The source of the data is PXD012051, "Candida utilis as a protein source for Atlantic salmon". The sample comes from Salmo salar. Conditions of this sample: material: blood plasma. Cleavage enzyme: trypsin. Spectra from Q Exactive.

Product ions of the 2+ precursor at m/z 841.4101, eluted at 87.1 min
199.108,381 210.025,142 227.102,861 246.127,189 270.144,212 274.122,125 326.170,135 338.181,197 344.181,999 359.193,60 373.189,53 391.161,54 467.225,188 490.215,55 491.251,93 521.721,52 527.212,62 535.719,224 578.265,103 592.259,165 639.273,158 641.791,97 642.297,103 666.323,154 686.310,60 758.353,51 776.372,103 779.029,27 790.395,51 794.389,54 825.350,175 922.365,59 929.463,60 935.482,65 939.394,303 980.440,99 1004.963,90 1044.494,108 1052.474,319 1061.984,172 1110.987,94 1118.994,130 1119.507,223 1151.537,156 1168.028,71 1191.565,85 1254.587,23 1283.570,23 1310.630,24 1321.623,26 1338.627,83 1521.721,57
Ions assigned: 344.181 (y3), 270.144 (b3-H2O), 326.170 (y3-H2O), 1044.494 (b10), 491.251 (y4), 1191.565 (b11), 1338.627 (b12), 929.463 (b9), 359.193 (b4), 391.161 (internal QDF), 1310.630 (a12)
Ranking:
#1 SSLAGEQKQDFFPEV: 0.90
Modified residues: none; Formula: C75H112N18O26; Intensity explained: 25%; Bonds covered: 5 of 14; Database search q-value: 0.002; From protein: Fibrinogen alpha chain (LOC106578169, A0A1S3N9Y0); Position in protein: 237-251; Measured neutral mass: 1680.806 Da